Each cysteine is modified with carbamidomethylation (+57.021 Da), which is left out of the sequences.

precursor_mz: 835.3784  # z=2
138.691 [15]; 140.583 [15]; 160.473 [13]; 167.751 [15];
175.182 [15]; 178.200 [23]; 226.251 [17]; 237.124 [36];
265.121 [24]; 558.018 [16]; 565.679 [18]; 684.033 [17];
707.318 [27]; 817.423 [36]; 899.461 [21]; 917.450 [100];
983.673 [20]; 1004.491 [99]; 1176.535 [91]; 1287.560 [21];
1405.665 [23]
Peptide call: TYTQGDSPLGCEVSR
Probability correct: 90%
Modified residues: only the fixed ones | Molecular formula: C68H108N20O27S | Theoretical neutral mass: 1668.7413 Da | Precursor mass error: +0.5 ppm | Explained intensity: 67% | Bond coverage: 5 of 14 | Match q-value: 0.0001 | Neutral mass: 1668.742 Da
Marked peaks: 237.124 is a2, 265.121 is b2, 707.318 is y6, 899.461 is y8-H2O, 917.450 is y8, 1004.491 is y9, 1176.535 is y11, 1287.560 is y12-NH3, 1405.665 is y13

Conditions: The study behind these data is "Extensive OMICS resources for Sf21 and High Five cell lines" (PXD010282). The study covers Spodoptera frugiperda and Trichoplusia ni. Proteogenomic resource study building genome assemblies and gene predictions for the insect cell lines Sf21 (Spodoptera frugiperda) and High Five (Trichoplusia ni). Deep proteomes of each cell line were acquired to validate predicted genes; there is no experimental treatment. The proteins had been digested by trypsin. Fragment m/z values are singly charged equivalents where a charge could be assigned, and as recorded otherwise.